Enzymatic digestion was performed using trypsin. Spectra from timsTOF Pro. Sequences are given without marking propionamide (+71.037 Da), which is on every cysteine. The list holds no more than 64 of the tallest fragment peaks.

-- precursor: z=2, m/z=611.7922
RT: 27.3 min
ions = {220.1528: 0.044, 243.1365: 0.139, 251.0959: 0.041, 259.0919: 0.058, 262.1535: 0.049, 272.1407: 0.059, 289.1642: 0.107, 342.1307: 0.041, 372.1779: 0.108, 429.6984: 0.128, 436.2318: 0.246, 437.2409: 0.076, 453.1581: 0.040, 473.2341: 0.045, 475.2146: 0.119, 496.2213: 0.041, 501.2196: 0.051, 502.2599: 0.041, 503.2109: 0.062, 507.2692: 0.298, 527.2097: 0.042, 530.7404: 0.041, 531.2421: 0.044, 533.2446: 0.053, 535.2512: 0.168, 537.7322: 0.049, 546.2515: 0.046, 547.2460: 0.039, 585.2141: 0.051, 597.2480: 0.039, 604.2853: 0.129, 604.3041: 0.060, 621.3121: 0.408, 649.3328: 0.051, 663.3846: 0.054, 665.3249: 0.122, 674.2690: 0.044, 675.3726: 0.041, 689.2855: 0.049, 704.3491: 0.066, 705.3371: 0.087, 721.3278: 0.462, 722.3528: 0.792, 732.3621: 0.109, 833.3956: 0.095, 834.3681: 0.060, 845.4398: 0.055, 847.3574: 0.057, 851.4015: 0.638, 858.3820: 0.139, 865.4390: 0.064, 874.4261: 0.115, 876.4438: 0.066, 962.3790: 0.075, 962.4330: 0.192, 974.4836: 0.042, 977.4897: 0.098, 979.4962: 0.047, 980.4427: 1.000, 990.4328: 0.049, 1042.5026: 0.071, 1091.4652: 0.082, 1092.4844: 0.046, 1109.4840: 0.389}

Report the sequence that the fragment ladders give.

Neutral mass 1221.570 Da (precursor m/z 611.7922, 2+).

The y ladder begins at 19.018 (water plus a proton) and is read from the C-terminus:
y2 289.1642: +270.1464 = possibly N + R
y3 436.2318: +147.0676 = F
y4 507.2692: +71.0374 = A
y5 621.3121: +114.0429 = N
y6 722.3528: +101.0407 = T
y7 851.4015: +129.0487 = E
y8 980.4427: +129.0412 = E
y9 1109.4840: +129.0413 = E
From the last y ion up to MH+: 113.09 = L/I

b ions: N-terminus first, starting mass one proton (1.007):
b2 243.1365: +242.1292 = possibly E + L/I, or K + N
b3 372.1779: +129.0414 = E
b4 501.2196: +129.0417 = E

Reading, N- to C-terminus: LEEETNAF[270.1464 Da] (unresolved stretches are given as masses). Each L may be isoleucine.

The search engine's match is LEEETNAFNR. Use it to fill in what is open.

- NR: calculated 270.144, observed 270.1464
The whole peptide comes to 1221.563 Da, against 1221.570 measured.

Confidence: very strong, 99%
Labelled peaks: 289.1642 [y2] | 436.2318 [y3] | 507.2692 [y4] | 621.3121 [y5] | 722.3528 [y6] | 851.4015 [y7] | 980.4427 [y8] | 1109.4840 [y9] | 243.1365 [b2] | 372.1779 [b3] | 501.2196 [b4] | 604.2853 [y5-NH3] | 704.3491 [y6-H2O] | 705.3371 [y6-NH3] | 833.3956 [y7-H2O] | 834.3681 [y7-NH3] | 962.4330 [y8-H2O] | 1091.4652 [y9-H2O] | 259.0919 [int EE]